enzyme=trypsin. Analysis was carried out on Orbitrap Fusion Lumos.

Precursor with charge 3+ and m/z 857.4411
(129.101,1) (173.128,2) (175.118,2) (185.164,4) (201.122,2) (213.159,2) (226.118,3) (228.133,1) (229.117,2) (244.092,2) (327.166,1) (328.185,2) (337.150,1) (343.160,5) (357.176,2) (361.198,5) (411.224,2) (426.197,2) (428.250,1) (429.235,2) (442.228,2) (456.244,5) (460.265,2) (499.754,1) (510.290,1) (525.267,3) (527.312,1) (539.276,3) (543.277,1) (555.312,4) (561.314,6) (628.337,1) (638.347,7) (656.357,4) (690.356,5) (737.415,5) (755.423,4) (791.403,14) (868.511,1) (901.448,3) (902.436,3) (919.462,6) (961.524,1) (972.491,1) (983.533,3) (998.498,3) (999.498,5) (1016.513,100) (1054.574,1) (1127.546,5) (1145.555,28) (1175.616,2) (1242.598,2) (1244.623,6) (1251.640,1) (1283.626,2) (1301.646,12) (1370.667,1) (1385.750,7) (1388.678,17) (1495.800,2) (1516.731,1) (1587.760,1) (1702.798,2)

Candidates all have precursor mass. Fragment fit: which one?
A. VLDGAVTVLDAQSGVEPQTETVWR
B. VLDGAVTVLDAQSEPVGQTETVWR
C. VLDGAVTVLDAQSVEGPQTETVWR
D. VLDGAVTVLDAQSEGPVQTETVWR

Choice A (VLDGAVTVLDAQSGVEPQTETVWR). Count of matched b and y ions: 24 for A, 21 for B, 22 for C and 21 for D.

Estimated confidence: near certain
Peak identities: y1 at 175.118, y2 at 361.198, y3 at 460.265, y4 at 561.314, y5 at 690.356, y6 at 791.403, y7 at 919.462, y8 at 1016.513, y9 at 1145.555, y10 at 1244.623, y11 at 1301.646, y12 at 1388.678, y13 at 1516.731, y14 at 1587.760, y15 at 1702.798, b2 at 213.159, b3 at 328.185, b5 at 456.244, b6 at 555.312, b7 at 656.357, b8 at 755.423, b9 at 868.511, b10 at 983.533, b11 at 1054.574, y7-H2O at 901.448, y7-NH3 at 902.436, y8-H2O at 998.498, y8-H2O++ at 499.754, y9-H2O at 1127.546, y11-H2O at 1283.626, y12-H2O at 1370.667, b7-H2O at 638.347, b8-H2O at 737.415, a2 at 185.164, a5 at 428.250, int VT-CO at 173.128, int VT at 201.122, int PQ at 226.118, int GAV at 228.133, int LD at 229.117, int DGA at 244.092, int PQT at 327.166, int DGAV at 343.160, int LDGA at 357.176, int TVLD at 429.235